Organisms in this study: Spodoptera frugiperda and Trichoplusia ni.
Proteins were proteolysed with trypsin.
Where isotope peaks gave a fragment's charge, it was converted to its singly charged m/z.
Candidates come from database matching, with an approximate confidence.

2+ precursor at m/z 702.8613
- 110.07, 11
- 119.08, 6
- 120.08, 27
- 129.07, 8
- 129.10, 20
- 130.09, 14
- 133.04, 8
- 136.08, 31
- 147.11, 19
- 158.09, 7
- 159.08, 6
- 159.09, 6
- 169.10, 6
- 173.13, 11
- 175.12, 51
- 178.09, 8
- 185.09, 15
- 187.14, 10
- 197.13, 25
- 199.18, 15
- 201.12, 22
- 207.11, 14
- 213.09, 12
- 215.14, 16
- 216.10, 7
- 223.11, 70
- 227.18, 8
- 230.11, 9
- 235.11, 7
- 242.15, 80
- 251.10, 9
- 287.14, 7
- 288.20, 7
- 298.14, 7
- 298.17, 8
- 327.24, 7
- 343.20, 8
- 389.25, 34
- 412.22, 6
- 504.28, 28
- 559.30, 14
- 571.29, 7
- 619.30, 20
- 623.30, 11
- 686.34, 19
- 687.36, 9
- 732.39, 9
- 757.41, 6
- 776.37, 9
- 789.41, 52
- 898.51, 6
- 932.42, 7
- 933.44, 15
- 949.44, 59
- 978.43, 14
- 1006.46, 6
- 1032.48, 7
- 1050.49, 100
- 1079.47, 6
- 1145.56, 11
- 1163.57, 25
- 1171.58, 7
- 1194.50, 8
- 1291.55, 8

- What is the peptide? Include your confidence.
  GALLTC(cam)GIDDTLR
ID confidence: 99%
Could also be: n/a

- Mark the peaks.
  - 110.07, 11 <?>
- 119.08, 6 <?>
- 120.08, 27 <?>
- 129.07, 8 <b2>
- 129.10, 20 <?>
- 130.09, 14 <?>
- 133.04, 8 <imm. C(cam)>
- 136.08, 31 <?>
- 147.11, 19 <?>
- 158.09, 7 <y1-NH3>
- 159.08, 6 <?>
- 159.09, 6 <?>
- 169.10, 6 <?>
- 173.13, 11 <?>
- 175.12, 51 <y1>
- 178.09, 8 <?>
- 185.09, 15 <?>
- 187.14, 10 <internal LT-CO>
- 197.13, 25 <internal LT-H2O>
- 199.18, 15 <internal LL-CO>
- 201.12, 22 <?>
- 207.11, 14 <?>
- 213.09, 12 <?>
- 215.14, 16 <internal LT>
- 216.10, 7 <?>
- 223.11, 70 <?>
- 227.18, 8 <internal LL>
- 230.11, 9 <?>
- 235.11, 7 <?>
- 242.15, 80 <b3>
- 251.10, 9 <?>
- 287.14, 7 <?>
- 288.20, 7 <y2>
- 298.14, 7 <?>
- 298.17, 8 <?>
- 327.24, 7 <?>
- 343.20, 8 <?>
- 389.25, 34 <y3>
- 412.22, 6 <?>
- 504.28, 28 <y4>
- 559.30, 14 <?>
- 571.29, 7 <?>
- 619.30, 20 <y5>
- 623.30, 11 <?>
- 686.34, 19 <?>
- 687.36, 9 <?>
- 732.39, 9 <y6>
- 757.41, 6 <?>
- 776.37, 9 <?>
- 789.41, 52 <y7>
- 898.51, 6 <?>
- 932.42, 7 <y8-NH3>
- 933.44, 15 <?>
- 949.44, 59 <y8>
- 978.43, 14 <?>
- 1006.46, 6 <?>
- 1032.48, 7 <y9-H2O>
- 1050.49, 100 <y9>
- 1079.47, 6 <?>
- 1145.56, 11 <y10-H2O>
- 1163.57, 25 <y10>
- 1171.58, 7 <?>
- 1194.50, 8 <?>
- 1291.55, 8 <?>